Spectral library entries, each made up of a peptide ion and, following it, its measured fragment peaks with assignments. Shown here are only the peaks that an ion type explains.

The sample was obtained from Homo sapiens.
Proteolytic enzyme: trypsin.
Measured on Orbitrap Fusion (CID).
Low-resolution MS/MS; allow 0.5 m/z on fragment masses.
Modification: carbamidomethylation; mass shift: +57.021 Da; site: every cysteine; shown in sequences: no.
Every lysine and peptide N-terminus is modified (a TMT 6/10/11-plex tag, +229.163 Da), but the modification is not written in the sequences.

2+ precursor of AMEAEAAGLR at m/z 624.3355
271.2(4%) y2-NH3
273.2(13%) a1
301.3(21%) b1
328.2(12%) y3-NH3
399.3(6%) y4-NH3
404.3(5%) a2
432.3(20%) b2
470.3(4%) y5-NH3
487.3(78%) y5
488.3(11%) y5 M+1
533.3(10%) a3
561.3(50%) b3
562.3(8%) b3 M+1
615.6(42%) precursor-H2O(2+)
632.3(18%) b4
687.4(50%) y7
688.5(8%) y7 M+1
733.4(18%) a5
761.6(100%) b5
799.5(6%) y8-NH3
816.2(27%) y8
817.3(4%) y8 M+1
832.5(47%) b6
903.2(36%) b7
947.2(46%) y9
948.4(9%) y9 M+1
960.4(66%) b8
1073.4(28%) b9
Assignment confidence: 99%

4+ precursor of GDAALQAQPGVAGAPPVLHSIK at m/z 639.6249
376.3(12%) y1
524.8(83%) y14(3+)
544.4(12%) b4
560.6(25%) y8(2+)
567.7(11%) y15(3+)
576.5(5%) y3
619.6(24%) b11(2+)
624.6(86%) y10(2+)
655.1(8%) b12(2+)
657.2(10%) b5
660.1(38%) y11(2+)
737.9(11%) y13(2+)
786.6(100%) y14(2+)
886.4(9%) y16(2+)
Assignment confidence: 99%

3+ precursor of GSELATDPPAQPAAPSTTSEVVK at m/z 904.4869
376.3(28%) y1
475.3(28%) y2
500.9(8%) b8(2+)
503.3(15%) b3
549.4(10%) b9(2+)
574.4(16%) y3
575.5(5%) y3 M+1
584.9(17%) b10(2+)
588.9(38%) y9(2+)
616.3(14%) b4
624.5(11%) y10(2+)
639.9(11%) b11-H2O(2+)
649.0(28%) b11(2+)
687.3(19%) b5
697.5(9%) b12(2+)
699.4(5%) y12-H2O(2+)
703.4(10%) y4
708.5(96%) y12(2+)
732.7(12%) b13(2+)
768.5(43%) b14(2+)
772.5(14%) y13(2+) or y5-H2O
788.4(22%) b6
790.3(12%) y5
891.4(8%) y6
952.5(6%) b18-H2O(2+)
962.4(5%) y17(2+)
1119.0(22%) b21(2+)
1168.8(66%) b22(2+) or b10
1176.4(100%) y9
1177.5(40%) y9 M+1
1247.5(8%) y10
1248.6(5%) y10 M+1
1296.4(79%) b11
1297.5(34%) b11 M+1
1415.7(49%) y12
1416.7(22%) y12 M+1
1464.6(8%) b13
1535.8(35%) b14
1536.9(22%) b14 M+1
Assignment confidence: 99%

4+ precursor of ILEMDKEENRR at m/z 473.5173
175.1(4%) y1
223.2(24%) y3(2+)
287.8(14%) y4(2+)
354.3(100%) y6(3+)
436.5(50%) y8(3+)
445.2(3%) y3
456.3(9%) b2
457.3(3%) b2 M+1
572.9(14%) b10(3+)
579.3(81%) y7-H2O(2+)
585.3(19%) b3
586.4(6%) b3 M+1
588.4(3%) y7(2+)
659.5(23%) b7(2+)
716.3(2%) b4
831.4(20%) b5
832.4(4%) b5 M+1
Assignment confidence: 99%

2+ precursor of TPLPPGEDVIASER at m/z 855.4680
287.2(7%) y2-NH3
303.4(5%) a1
331.3(25%) b1
513.4(14%) a3
541.4(35%) b3
585.3(40%) y11(2+)
674.5(32%) y6
789.4(14%) y7
846.4(40%) precursor-H2O(2+)
975.6(8%) y9
1036.4(25%) b8
1072.2(11%) y10
1135.5(7%) b9
1169.3(59%) y11
1170.4(12%) y11 M+1
1319.6(4%) b11
1379.6(100%) y13
1380.7(23%) y13 M+1
1517.8(5%) b13-H2O
1535.9(5%) b13
Assignment confidence: 99%